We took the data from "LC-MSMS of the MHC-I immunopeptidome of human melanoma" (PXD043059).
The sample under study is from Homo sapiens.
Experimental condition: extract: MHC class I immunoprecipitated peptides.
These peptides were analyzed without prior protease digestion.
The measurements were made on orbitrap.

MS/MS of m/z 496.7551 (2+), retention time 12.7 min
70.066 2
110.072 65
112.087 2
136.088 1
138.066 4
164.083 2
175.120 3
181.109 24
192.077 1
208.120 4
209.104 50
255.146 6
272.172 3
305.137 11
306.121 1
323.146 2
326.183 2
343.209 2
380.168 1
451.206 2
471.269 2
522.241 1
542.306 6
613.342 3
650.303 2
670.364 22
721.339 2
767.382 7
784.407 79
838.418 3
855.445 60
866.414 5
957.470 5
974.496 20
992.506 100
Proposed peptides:
#1 HANGAAQAPR: secure, 99%
Modified residues: none
Molecular formula: C40H65N17O13
Calculated mass: 991.4948 Da
Precursor error: +0.9 ppm
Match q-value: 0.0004
Neutral mass: 991.496 Da
Annotated peaks:
70.066	P immonium
110.072	H immonium
112.087	R-NH3 immonium
175.120	y1
181.109	a2
209.104	b2
255.146	y2-NH3
272.172	y2
305.137	b3-H2O
306.121	b3-NH3
323.146	b3
326.183	y3-NH3
343.209	y3
380.168	b4
451.206	b5
471.269	y4
522.241	b6
542.306	y5
613.342	y6
650.303	b7
670.364	y7
721.339	b8
767.382	y8-NH3
784.407	y8
838.418	y9-NH3
855.445	y9
992.506	p